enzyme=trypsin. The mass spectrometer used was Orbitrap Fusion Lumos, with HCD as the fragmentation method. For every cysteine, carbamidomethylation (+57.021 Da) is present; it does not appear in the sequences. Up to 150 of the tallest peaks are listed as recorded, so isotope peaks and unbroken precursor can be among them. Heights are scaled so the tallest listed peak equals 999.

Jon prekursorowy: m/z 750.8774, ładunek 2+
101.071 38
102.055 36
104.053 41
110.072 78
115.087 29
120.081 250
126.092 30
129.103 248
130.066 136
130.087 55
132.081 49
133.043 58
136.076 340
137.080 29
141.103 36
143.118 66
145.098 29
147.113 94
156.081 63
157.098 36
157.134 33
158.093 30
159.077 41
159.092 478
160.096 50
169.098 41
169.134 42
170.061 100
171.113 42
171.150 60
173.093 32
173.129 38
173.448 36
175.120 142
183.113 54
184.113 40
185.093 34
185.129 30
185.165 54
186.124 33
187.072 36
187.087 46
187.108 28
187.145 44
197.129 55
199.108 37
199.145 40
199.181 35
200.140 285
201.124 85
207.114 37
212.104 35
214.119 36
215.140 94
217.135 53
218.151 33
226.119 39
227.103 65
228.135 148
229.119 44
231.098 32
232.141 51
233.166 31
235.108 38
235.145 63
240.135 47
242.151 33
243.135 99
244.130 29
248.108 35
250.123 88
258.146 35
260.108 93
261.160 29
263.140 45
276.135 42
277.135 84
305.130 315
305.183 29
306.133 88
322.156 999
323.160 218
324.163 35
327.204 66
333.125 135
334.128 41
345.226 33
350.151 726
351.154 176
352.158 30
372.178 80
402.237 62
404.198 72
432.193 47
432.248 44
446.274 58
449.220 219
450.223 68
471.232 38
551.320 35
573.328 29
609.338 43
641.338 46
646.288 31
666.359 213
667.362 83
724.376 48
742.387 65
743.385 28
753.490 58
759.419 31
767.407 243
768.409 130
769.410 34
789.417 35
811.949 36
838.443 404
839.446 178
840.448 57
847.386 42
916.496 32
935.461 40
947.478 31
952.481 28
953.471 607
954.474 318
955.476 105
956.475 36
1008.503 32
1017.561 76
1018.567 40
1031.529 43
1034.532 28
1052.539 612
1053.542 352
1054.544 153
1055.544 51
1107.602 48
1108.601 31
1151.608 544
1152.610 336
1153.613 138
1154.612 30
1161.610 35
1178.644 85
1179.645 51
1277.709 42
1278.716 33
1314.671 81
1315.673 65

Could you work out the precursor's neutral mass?
Applying (m/z − 1.00728) × 2 yields 1499.740 Da.

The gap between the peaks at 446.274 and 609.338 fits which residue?
Here the gap is 163.064, a match for tyrosine (Y) with its residue mass of 163.063.

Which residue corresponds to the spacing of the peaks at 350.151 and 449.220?
The peaks are 99.069 apart, matching valine (V) with residue mass 99.068.

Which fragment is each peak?
a2 at 322.156, b2 at 350.151, y10 at 1052.539, y9 at 953.471, y11 at 1151.608, W immonium at 159.092, y8 at 838.443, y10 isotope at 1053.542, Y immonium at 136.076, y11 isotope at 1152.610, y9 isotope at 954.474, y7 at 767.407, b3 at 449.220, a2 isotope at 323.160, y6 at 666.359, y8 isotope at 839.446, b2 isotope at 351.154, y10 2nd isotope at 1054.544, y1 at 175.120, y11 2nd isotope at 1153.613, y7 isotope at 768.409, y9 2nd isotope at 955.476, internal TL at 215.140, y6 isotope at 667.362, y12 at 1314.671, b3 isotope at 450.223, internal LG-CO at 143.118, y12 isotope at 1315.673, internal YV-CO at 235.145, internal VV-CO at 171.150, y4 at 446.274, y8 2nd isotope at 840.448, internal TL-H2O at 197.129, y2 at 232.141, y10 3rd isotope at 1055.544, W immonium isotope at 160.096, internal YV at 263.140, internal TL-CO at 187.145, y5 at 609.338, internal LG at 171.113, internal TG at 159.077, internal VV at 199.145, y9-H2O at 935.461, y9 3rd isotope at 956.475, internal DA at 187.072, a2 2nd isotope at 324.163, y7 2nd isotope at 769.410, y3 at 345.226, internal AT at 173.093, y1-NH3 at 158.093, b2 2nd isotope at 352.158, y11 3rd isotope at 1154.612, internal AT-CO at 145.098, Y immonium isotope at 137.080, y10-H2O at 1034.532

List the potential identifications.
WYVVDATGYTLGR (confidence 0.99)

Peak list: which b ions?
b2 and b3.

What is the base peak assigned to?
The annotation at m/z 322.156 is a2, which stands for the first 2 residues (WY), charge 1+, minus CO.